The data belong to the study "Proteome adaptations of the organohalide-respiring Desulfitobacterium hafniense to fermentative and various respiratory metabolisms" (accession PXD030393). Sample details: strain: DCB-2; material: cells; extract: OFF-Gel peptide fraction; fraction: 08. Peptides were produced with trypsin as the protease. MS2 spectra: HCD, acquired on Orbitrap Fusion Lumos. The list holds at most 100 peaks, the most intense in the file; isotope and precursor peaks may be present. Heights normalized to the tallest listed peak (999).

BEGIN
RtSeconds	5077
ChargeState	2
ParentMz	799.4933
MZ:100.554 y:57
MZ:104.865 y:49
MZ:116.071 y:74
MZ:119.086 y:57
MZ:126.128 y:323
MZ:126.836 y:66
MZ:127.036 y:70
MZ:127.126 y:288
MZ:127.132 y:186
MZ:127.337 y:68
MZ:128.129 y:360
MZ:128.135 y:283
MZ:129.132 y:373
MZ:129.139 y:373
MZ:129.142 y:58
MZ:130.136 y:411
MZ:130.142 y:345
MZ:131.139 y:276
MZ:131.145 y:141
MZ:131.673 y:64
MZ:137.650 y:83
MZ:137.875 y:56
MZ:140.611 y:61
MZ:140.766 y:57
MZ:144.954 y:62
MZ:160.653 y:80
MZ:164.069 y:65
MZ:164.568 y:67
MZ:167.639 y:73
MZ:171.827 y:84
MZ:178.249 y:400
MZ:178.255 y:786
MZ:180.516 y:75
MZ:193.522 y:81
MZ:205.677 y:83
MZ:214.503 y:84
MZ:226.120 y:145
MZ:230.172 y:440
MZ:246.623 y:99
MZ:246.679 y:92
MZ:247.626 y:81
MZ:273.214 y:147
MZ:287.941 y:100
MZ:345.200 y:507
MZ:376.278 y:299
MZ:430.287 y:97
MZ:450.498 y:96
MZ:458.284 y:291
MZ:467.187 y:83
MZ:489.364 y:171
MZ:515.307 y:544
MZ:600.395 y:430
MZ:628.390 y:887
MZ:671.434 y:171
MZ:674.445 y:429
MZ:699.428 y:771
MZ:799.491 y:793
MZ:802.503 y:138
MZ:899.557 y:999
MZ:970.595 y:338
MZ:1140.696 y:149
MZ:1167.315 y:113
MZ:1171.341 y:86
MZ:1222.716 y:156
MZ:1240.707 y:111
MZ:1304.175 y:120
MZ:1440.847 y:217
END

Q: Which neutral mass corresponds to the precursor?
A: Using (m/z − 1.00728) × 2, the mass is 1596.972 Da.

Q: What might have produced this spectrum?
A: [TMT6plex]-DIGLAPQGQLK[TMT6plex]
Posterior probability: 0.99
Other possibilities: -

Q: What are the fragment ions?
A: 899.56 = y6, 628.39 = b4, 799.49 = p 2+, 699.43 = b5, 515.31 = b3, 345.20 = b1, 230.17 = whole tag, 600.40 = y3-NH3, 674.45 = y4, 130.14 = reporter, 129.13 = reporter, 129.14 = reporter, 128.13 = reporter, 130.14 = reporter, 970.60 = y7, 126.13 = reporter, 376.28 = y1, 458.28 = b2, 127.13 = reporter, 128.14 = reporter, 131.14 = reporter, 127.13 = reporter, 671.43 = a5, 489.36 = y2, 1222.72 = b10, 1140.70 = y9, 226.12 = int PQ, 131.15 = reporter, 802.50 = y5, 430.29 = a2, 129.14 = reporter